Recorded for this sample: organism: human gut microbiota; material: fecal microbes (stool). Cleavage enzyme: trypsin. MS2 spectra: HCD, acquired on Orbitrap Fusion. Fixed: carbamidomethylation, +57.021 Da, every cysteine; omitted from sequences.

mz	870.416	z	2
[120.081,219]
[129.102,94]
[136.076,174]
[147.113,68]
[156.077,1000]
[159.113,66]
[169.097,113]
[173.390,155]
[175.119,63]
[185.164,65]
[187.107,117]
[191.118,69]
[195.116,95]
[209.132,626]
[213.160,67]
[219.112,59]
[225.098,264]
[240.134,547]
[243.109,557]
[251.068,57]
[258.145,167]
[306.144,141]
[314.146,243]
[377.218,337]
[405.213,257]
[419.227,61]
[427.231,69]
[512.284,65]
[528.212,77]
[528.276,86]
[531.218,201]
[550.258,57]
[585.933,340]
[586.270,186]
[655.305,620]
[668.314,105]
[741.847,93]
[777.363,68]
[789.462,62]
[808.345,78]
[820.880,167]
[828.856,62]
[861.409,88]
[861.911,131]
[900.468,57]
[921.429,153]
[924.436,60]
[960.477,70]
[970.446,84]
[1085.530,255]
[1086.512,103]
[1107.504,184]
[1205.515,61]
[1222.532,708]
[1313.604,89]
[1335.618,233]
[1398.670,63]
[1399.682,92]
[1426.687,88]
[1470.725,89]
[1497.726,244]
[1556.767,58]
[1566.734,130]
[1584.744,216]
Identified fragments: y1+ = 156.077, y2+ = 243.109, y3+ = 314.146, y4+ = 427.231, y5+ = 528.276, y9+ = 1085.530, y10+ = 1222.532, y11+ = 1335.618, y11++ = 668.314, y12++ = 741.847, y13++ = 777.363, y14++ = 820.880, b2+ = 187.107, b3+ = 258.145, b4+ = 405.213, b6+ = 655.305, b11+ = 1313.604, b12+ = 1426.687, b13+ = 1497.726, b14+ = 1584.744, y2-H2O+ = 225.098, b2-H2O+ = 169.097, b3-H2O+ = 240.134, b14-H2O+ = 1566.734, a2+ = 159.113, a4+ = 377.218, a14+ = 1556.767, precursor-H2O++ = 861.409, precursor-NH3++ = 861.911, internal AF-CO = 191.118, internal AF = 219.112, internal SAF = 306.144, internal SAFI = 419.227, imm F = 120.081
Candidates, best first:
#1 VSAFIDWIEETIASH and a sodium ion in place of a proton (+21.982 Da), position not fixed by the fragments (90%)